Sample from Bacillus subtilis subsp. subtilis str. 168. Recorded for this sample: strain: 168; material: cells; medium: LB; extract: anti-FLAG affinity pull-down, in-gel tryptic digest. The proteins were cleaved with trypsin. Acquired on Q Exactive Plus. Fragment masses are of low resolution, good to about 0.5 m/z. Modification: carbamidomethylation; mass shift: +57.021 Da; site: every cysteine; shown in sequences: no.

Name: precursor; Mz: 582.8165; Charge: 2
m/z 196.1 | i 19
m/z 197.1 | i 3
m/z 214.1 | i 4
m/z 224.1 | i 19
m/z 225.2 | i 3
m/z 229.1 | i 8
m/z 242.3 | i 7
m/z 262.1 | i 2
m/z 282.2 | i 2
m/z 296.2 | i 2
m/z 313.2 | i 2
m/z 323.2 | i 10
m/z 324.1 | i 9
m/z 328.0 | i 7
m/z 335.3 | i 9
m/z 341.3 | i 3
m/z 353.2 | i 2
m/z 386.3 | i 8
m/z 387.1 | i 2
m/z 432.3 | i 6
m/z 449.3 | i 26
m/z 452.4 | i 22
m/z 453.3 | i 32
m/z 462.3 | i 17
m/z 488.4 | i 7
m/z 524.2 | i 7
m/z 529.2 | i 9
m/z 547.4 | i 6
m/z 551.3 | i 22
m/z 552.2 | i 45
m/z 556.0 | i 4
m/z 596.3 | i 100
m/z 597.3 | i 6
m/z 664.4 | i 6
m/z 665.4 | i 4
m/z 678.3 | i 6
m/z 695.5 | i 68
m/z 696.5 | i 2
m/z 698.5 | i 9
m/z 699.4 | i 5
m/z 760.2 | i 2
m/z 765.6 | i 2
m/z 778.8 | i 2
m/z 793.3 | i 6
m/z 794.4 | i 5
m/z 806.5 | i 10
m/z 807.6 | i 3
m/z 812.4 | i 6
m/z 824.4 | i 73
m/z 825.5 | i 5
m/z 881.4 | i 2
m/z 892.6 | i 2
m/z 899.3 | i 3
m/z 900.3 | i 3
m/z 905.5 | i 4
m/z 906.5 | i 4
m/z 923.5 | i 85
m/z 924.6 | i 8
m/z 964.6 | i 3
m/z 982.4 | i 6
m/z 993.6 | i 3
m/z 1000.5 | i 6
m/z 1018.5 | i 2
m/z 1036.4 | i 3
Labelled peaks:
214.1,a2+
224.1,b2-H2O+
242.3,b2+
313.2,a3+
323.2,b3-H2O+
335.3,y3+
341.3,b3+
432.3,y4-NH3+
449.3,y4+
452.4,b4-H2O+
453.3,b4-NH3+
462.3,y8++
551.3,b5-H2O+
596.3,y5+
597.3,y5+ iso1
678.3,y6-NH3+
695.5,y6+
696.5,y6+ iso1
698.5,b6-H2O+
806.5,y7-H2O+
807.6,y7-H2O+ iso1
812.4,b7-H2O+
824.4,y7+
825.5,y7+ iso1
905.5,y8-H2O+
923.5,y8+
924.6,y8+ iso1
1000.5,b9-H2O+
Top candidate: QIVEVFNSTK, probability 99%
Modified residues: none; Error: -0.2 ppm; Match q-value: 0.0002; Protein match: Surfactin synthase subunit 2 (srfAB, Q04747); Residues: 449-458; Precursor neutral mass: 1163.618 Da